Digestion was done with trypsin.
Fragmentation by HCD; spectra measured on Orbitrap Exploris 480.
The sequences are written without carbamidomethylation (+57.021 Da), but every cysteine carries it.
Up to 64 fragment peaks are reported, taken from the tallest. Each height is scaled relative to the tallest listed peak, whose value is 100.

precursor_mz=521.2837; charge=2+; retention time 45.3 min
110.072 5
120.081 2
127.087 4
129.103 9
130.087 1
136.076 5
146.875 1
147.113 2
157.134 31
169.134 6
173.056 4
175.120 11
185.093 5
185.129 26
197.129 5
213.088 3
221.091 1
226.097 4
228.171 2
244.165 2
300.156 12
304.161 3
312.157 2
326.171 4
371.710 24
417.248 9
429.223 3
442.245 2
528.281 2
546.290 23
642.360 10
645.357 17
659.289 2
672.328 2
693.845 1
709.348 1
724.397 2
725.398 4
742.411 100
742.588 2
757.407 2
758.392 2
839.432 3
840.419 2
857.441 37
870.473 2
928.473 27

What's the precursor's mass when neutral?
The m/z less the proton mass (1.00728), all multiplied by 2, is 1040.553 Da.

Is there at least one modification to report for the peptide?
No, there is none to report.

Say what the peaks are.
{"a2+": 157.134, "int PV-CO": 169.134, "y1+": 175.120, "int DP-CO": 185.093, "b2+": 185.129, "int PV": 197.129, "int DP": 213.088, "b3+": 300.156, "y2+": 304.161, "int DPV": 312.157, "int PVE": 326.171, "y6++": 371.710, "y3+": 417.248, "y7++": 429.223, "y4-H2O+": 528.281, "y4+": 546.290, "y5+": 645.357, "y6-H2O+": 724.397, "y6+": 742.411, "y7-H2O+": 839.432, "y7-NH3+": 840.419, "y7+": 857.441, "y8+": 928.473}

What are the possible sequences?
1. IADPVELER	firm

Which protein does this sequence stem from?
Collagen alpha-3(VI) chain isoform X2 (COL6A3, A0A6J0UD58, Pogona vitticeps), residues 982 to 990.

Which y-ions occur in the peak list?
y1, y2, y3, y4, y5, y6, y7 and y8.